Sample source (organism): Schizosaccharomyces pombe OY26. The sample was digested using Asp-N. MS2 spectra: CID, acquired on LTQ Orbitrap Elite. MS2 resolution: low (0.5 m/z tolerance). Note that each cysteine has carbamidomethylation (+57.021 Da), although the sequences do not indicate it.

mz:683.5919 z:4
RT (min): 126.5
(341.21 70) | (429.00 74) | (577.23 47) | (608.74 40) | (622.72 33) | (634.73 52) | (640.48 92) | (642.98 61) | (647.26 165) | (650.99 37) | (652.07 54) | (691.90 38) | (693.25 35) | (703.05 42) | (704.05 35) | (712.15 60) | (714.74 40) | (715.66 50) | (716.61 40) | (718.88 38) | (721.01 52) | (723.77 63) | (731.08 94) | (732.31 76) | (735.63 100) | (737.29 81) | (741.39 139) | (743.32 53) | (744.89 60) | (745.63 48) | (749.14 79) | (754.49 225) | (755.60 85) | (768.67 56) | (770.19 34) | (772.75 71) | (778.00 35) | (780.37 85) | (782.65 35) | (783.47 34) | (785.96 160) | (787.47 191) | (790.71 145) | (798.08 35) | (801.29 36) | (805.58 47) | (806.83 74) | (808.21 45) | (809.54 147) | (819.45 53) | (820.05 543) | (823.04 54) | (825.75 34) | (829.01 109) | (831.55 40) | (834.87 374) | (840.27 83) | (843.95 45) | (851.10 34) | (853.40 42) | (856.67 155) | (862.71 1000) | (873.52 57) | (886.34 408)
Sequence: DDYEKLCEVVMEVLQKQHIVQAG
Assignment confidence: 99%
Modified residues: only the fixed ones
Molecular formula: C118H191N31O39S2
Monoisotopic mass: 2730.3357 Da
Backbone bonds with an ion: 8 of 22
Source protein: Probable importin subunit beta-4 (kap123, O60100)
Protein positions: 779-801
Species: Schizosaccharomyces pombe
Observed mass: 2730.338 Da
Residues whose order the peaks leave open: K5-E8, M11-V20, Q21-A22
Annotation: y19(3+) = 737.29, y13(2+) = 741.39, y20(3+) = 780.37, y14(2+) = 790.71, b20(3+) = 820.05, y21(3+) = 834.87, y15(2+) = 840.27, b14(2+) or b21(3+) = 862.71, b22(3+) = 886.34